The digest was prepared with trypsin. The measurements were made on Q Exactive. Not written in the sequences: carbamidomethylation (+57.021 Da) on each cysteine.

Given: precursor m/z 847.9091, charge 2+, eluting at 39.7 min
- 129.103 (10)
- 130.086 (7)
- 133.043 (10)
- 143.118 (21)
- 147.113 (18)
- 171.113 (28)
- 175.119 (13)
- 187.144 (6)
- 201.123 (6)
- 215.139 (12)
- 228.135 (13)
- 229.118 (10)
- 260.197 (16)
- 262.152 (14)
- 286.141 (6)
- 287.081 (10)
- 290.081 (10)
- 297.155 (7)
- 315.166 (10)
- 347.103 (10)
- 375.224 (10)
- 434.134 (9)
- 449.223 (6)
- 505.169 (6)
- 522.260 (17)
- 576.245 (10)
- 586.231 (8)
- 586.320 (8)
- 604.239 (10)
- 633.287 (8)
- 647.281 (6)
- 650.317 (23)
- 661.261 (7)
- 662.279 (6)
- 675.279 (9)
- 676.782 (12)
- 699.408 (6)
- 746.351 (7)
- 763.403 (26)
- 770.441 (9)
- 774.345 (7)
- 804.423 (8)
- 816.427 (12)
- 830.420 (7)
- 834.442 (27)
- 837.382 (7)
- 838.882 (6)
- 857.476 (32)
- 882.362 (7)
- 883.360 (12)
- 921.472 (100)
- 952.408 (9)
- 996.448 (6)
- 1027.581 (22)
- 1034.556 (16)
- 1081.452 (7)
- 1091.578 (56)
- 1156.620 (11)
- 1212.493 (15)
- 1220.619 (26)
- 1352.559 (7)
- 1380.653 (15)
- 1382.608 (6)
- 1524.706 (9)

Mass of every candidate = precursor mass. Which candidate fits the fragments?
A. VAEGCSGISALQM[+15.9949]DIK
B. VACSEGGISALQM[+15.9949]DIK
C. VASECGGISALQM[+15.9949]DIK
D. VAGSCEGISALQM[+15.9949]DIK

Option D. Ion matches (b and y): 15 for A, 15 for B, 15 for C and 19 for D.

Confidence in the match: confident, 99%
Annotation: 129.103 [y1-H2O], 130.086 [y1-NH3], 133.043 [imm. C(cam)], 143.118 [a2], 147.113 [y1], 171.113 [b2], 201.123 [int(IS)], 228.135 [b3], 229.118 [int(DI)], 260.197 [y2], 290.081 [int(CE)], 297.155 [b4-H2O], 315.166 [b4], 347.103 [int(CEG)], 375.224 [y3], 434.134 [int(GSCE)], 522.260 [y4], 576.245 [a6], 586.231 [b6-H2O], 586.320 [y5-CH4SO], 604.239 [b6], 633.287 [y5-NH3], 650.317 [y5], 661.261 [b7], 699.408 [y6-CH4SO], 746.351 [a8], 763.403 [y6], 770.441 [y7-CH4SO], 774.345 [b8], 816.427 [y7-H2O], 834.442 [y7], 857.476 [y8-CH4SO], 921.472 [y8], 1027.581 [y10-CH4SO], 1034.556 [y9], 1091.578 [y10], 1156.620 [y11-CH4SO], 1220.619 [y11], 1380.653 [y12], 1524.706 [y14]